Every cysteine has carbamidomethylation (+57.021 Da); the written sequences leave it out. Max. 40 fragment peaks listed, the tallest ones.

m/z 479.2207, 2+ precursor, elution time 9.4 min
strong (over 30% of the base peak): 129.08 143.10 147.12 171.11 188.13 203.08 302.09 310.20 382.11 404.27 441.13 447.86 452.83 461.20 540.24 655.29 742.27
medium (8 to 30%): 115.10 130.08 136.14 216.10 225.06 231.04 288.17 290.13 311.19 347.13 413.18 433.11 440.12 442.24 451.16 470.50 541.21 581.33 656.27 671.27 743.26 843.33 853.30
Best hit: NTSDVMYK, 99%
Modifications: none
Formula: C40H64N10O15S
Theoretical neutral mass: 956.4273 Da
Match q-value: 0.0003
Protein match: Nebulin (NEB, P20929)
Order taken from the database: none
Peak assignments: 147.12 -> y1, 310.20 -> y2, 441.13 -> y3, 540.24 -> y4, 655.29 -> y5, 742.27 -> y6, 843.33 -> y7, 216.10 -> b2, 129.08 -> y1-H2O, 413.18 -> y7-H2O(2+), 188.13 -> a2, 470.50 -> p-H2O(2+), 136.14 -> Imm-Y, 442.24 -> y3 M+1, 656.27 -> y5 M+1, 743.26 -> y6 M+1

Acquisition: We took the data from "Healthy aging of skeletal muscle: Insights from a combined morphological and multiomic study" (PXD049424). Sample: Homo sapiens. Conditions of this sample: material: skeletal muscle biopsy; clinical group: healthy (no neuromuscular disorder); extract: whole tissue protein lysate, tryptic digest. Proteins were subjected to digestion with trypsin. Spectra were recorded on Orbitrap Fusion Lumos using HCD fragmentation. Low-resolution MS/MS; allow 0.5 m/z on fragment masses.